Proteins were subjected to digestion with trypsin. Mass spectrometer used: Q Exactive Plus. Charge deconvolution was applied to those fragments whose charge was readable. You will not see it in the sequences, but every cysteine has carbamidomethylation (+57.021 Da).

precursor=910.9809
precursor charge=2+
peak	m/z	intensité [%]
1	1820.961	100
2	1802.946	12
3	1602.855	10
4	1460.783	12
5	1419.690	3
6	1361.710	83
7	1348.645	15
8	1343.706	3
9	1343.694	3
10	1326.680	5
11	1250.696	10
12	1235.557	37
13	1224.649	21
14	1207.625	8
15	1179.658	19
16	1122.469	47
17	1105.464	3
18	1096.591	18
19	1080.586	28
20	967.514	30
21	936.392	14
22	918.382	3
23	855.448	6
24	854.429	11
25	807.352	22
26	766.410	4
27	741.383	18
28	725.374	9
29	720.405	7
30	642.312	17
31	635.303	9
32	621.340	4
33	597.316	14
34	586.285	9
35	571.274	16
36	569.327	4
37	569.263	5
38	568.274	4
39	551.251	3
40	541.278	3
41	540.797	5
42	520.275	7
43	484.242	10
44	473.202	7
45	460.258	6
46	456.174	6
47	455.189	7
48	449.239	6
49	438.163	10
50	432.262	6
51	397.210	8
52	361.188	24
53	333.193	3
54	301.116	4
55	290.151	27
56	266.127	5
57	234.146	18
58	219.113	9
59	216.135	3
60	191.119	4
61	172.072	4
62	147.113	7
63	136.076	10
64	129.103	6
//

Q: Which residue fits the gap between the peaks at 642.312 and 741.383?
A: The observed gap, 99.071, agrees with the residue mass of valine (V), 99.068.

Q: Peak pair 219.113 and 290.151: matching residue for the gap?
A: Between the peaks lies a gap of 71.038, matching alanine (A), for which the residue mass is 71.037.

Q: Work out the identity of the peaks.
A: y1 (147.113), y2 (234.146), y3 (397.210), y4 (484.242), y5 (571.274), y6 (642.312), y7 (741.383), y10 (1096.591), y11 (1224.649), y12 (1361.710), y13 (1460.783), y14 2+ (766.410), y15 (1602.855), b2 (219.113), b3 (290.151), b4 (361.188), b5 (460.258), b6 (597.316), b7 (725.374), b10 (1080.586), b10 2+ (540.797), b11 (1179.658), b12 (1250.696), y1-H2O (129.103), y2-H2O (216.135), y11-NH3 (1207.625), y12-H2O (1343.694), a2 (191.119), a4 (333.193), a5 (432.262), a6 (569.327), prec (1820.961), internal HQ (266.127), immonium Y (136.076)

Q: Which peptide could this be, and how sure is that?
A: AFAAVHQELIVASSYSK (high, 99%)

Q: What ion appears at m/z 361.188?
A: mz=361.188; ion=b4; description=the first 4 residues (AFAA), charge 1+

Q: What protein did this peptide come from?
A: Aminotransferase (HWQ14_19620, A0A7H8UIM2), residues 230 to 246 (not unique: other genes encoding it, 8).